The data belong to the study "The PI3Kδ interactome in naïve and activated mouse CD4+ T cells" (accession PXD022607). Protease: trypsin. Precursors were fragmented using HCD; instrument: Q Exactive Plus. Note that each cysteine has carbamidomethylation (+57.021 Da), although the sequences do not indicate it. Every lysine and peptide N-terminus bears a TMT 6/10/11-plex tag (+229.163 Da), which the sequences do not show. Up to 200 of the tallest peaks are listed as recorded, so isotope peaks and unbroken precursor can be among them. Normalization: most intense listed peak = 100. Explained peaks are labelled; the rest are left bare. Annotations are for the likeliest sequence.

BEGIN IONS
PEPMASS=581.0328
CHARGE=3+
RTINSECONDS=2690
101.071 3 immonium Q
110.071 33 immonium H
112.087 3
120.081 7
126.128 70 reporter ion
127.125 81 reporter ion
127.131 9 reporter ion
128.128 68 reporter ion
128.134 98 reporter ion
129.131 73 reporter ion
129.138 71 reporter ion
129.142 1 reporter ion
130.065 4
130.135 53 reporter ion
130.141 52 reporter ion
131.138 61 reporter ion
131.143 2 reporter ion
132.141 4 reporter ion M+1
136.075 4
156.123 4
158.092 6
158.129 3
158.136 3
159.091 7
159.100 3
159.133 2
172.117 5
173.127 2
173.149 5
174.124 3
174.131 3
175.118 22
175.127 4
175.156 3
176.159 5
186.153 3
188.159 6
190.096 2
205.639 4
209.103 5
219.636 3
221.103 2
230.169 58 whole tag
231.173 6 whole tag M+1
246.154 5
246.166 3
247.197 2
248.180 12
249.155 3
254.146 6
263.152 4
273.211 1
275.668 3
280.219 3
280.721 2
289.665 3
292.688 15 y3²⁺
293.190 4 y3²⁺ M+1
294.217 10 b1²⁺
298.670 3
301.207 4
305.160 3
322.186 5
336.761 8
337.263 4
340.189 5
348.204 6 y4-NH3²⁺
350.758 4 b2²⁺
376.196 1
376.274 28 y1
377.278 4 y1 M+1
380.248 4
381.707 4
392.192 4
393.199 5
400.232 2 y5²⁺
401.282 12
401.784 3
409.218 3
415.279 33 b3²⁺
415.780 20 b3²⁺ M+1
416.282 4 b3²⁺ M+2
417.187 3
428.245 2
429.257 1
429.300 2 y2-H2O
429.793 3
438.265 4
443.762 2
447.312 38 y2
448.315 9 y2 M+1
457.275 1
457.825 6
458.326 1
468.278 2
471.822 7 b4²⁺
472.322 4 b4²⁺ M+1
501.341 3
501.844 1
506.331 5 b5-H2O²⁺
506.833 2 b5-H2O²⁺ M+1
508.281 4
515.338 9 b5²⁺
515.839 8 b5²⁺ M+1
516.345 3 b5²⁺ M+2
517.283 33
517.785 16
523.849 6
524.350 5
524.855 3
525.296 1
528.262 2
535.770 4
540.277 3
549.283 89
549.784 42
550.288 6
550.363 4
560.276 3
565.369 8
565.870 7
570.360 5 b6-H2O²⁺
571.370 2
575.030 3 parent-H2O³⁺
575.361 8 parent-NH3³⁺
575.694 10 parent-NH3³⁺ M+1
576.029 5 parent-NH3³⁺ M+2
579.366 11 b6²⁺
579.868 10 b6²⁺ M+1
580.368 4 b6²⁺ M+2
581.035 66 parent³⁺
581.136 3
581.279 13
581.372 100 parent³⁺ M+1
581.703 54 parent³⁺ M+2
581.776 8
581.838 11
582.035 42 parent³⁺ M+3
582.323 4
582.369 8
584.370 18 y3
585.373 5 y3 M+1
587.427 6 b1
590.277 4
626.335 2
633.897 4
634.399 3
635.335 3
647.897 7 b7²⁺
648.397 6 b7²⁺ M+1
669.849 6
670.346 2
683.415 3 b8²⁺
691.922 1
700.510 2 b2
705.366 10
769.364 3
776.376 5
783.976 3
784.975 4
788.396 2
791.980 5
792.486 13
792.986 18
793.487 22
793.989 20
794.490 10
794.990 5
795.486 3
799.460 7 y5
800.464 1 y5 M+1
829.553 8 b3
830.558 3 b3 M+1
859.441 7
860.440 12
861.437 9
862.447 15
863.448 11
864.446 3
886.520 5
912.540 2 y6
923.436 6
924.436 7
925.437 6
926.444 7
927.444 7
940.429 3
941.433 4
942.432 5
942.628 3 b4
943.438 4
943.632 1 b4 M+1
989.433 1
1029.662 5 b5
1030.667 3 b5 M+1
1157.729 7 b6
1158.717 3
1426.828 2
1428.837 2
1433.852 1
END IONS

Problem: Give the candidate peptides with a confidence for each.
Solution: KIEISQHAK 99%

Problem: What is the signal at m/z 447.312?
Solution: The ion y2 accounts for m/z 447.312: the last 2 residues (AK), charge 1+.

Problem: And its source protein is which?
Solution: Large ribosomal subunit protein eL43 (Rpl37a, P61514), residues 28 to 36.